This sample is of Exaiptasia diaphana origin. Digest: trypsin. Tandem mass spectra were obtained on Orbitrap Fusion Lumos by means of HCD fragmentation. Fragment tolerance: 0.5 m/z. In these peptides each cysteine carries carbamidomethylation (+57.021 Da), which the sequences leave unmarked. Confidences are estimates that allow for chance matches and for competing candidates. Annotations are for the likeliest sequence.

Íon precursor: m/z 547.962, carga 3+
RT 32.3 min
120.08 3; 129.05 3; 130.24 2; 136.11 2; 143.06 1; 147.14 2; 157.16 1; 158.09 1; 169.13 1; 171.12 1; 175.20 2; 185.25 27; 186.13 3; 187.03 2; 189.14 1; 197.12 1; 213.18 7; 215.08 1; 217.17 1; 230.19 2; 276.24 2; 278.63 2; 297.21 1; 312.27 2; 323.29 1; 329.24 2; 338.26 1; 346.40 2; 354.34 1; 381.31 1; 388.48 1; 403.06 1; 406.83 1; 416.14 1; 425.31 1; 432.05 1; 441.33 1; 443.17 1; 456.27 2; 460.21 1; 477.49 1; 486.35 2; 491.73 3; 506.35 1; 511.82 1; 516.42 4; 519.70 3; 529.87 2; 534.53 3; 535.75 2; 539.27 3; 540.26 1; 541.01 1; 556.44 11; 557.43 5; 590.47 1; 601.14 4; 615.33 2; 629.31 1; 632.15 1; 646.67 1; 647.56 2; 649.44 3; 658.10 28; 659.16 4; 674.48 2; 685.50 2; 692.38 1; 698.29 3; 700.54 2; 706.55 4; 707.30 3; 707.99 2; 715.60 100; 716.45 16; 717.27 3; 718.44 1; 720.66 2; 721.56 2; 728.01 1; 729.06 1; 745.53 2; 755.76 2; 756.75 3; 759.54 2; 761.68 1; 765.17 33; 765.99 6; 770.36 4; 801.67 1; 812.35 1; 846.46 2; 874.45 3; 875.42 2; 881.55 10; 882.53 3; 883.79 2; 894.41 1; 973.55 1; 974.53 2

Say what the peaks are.
175.20 = y_1 +R, 346.40 = y_3 +NG, 556.44 = y_5 +PL, 685.50 = y_6 +E, 881.55 = y_8 +PV, 601.14 = y_10^2 +YR, 658.10 = y_11^2 +N, 715.60 = y_12^2 +D, 765.17 = y_13^2 +V, 213.18 = b_2 +LV, 185.25 = a_2, 136.11 = imm(Y), 557.43 = y_5+i, 882.53 = y_8+i

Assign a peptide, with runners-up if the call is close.
LVDNYRPVEPLNGR
Confidence: 99%

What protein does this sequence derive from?
Carbonic anhydrase (A0A913WTA9), residues 300 to 313; number of other genes with the same peptide: 1.

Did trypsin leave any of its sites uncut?
Missed cleavages: none.

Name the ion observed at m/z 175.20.
m/z 175.20 is y_1: the last residue (R), charge 1+.

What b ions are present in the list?
b2.